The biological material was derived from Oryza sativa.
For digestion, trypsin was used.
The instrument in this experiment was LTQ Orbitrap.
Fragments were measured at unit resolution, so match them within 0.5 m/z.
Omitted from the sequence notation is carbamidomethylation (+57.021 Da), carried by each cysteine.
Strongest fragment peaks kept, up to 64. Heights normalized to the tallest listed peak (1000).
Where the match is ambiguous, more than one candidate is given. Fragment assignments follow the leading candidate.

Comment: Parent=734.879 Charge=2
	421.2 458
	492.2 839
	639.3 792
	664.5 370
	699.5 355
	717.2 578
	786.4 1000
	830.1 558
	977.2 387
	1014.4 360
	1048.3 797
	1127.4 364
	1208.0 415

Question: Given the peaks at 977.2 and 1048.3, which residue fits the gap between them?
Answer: The two peaks differ by 71.1; this matches alanine (A), residue mass 71.0.

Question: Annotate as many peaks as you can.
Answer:
  421.2 y3
  492.2 y4
  639.3 y5
  786.4 y6
  1014.4 y8
  1127.4 y9
  977.2 b8
  1048.3 b9

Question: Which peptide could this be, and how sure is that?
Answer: ELVLEVFFACNK, probability 99%

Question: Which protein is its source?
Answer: Ubiquitin receptor RAD23 (Os06g0264300, A3BAG6), residues 382 to 393.

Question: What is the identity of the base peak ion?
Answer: At m/z 786.4 the ion is y6, which denotes the last 6 residues (FFACNK), charge 1+.

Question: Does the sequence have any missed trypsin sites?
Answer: Missed cleavages: none.

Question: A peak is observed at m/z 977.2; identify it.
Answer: The peak at m/z 977.2 is assigned to b8, which represents the first 8 residues (ELVLEVFF), charge 1+.